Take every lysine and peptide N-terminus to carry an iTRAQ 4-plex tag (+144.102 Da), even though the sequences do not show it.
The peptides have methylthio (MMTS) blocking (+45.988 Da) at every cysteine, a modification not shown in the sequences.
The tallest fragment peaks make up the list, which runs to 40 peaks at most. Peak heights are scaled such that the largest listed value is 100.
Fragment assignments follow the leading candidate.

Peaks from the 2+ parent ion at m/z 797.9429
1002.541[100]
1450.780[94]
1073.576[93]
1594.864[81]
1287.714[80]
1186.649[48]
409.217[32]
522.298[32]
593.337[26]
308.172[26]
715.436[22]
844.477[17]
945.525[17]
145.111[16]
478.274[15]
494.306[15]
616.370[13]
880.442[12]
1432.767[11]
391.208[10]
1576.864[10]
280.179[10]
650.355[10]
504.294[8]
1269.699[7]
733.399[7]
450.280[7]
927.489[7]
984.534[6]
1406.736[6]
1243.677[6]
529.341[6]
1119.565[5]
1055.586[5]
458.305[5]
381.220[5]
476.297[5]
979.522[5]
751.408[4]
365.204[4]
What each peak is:
mz,ion
458.305,y4
529.341,y5
616.370,y6
715.436,y7
844.477,y8
945.525,y9
1002.541,y10
1073.576,y11
1186.649,y12
1287.714,y13
308.172,b1
409.217,b2
522.298,b3
593.337,b4
650.355,b5
751.408,b6
880.442,b7
979.522,b8
984.534,y10-H2O
1055.586,y11-H2O
1269.699,y13-H2O
391.208,b2-H2O
504.294,b3-H2O
733.399,b6-H2O
1119.565,b10-H2O
280.179,a1
381.220,a2
494.306,a3
1594.864,parent
First choice: YTLAGTEVSALLGR
Posterior probability: 0.99
Modified residues: only the fixed ones
Theoretical neutral mass: 1593.8848 Da
Precursor error: -8.5 ppm
Intensity explained: 80%
Protein's organism: Acidithiobacillus ferrooxidans
Measured neutral mass: 1593.871 Da

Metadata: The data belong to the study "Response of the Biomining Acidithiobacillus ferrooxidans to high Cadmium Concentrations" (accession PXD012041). The sample was obtained from Acidithiobacillus ferrooxidans ATCC 53993. Experimental condition: strain: ATCC 53993; material: cells; itraq mix: control (114), adapted to 100 mM CdSO4 (115), 60 min shock in 75 mM CdSO4 (116). Cleavage enzyme: trypsin. Instrument | TripleTOF 5600.